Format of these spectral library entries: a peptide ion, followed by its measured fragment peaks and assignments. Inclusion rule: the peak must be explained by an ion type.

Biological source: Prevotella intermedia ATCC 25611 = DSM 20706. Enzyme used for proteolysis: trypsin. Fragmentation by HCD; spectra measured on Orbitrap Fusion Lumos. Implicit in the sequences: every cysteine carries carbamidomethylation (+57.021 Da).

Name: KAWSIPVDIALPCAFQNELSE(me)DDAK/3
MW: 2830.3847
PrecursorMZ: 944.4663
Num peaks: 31
120.080 17 imm F
129.102 11 y1-18
147.112 16 y1
197.128 15 int(PV)
218.150 28 y2
230.095 23 int(PC-28)
258.091 55 int(PC)
312.155 65 int(PVD)
329.128 49 int(PCA)
425.239 25 int(IPVD)
448.202 36 y4
496.278 22 int(PVDIA)
541.305 23 b10^2
568.324 24 b5-18
586.334 100 b5
591.262 19 y5
604.253 29 int(PCAFQ)
678.294 56 y6
791.376 38 y7
810.848 19 y14-17^2
819.359 53 y14^2
819.860 61 y14^2 iso1
897.479 93 b8
920.420 26 y8
1034.463 57 y9
1081.603 64 b10
1145.502 27 y10-17
1194.688 61 b11
1309.588 37 y11
1380.634 30 y12
1637.705 83 y14
Confidence: highly likely, 90%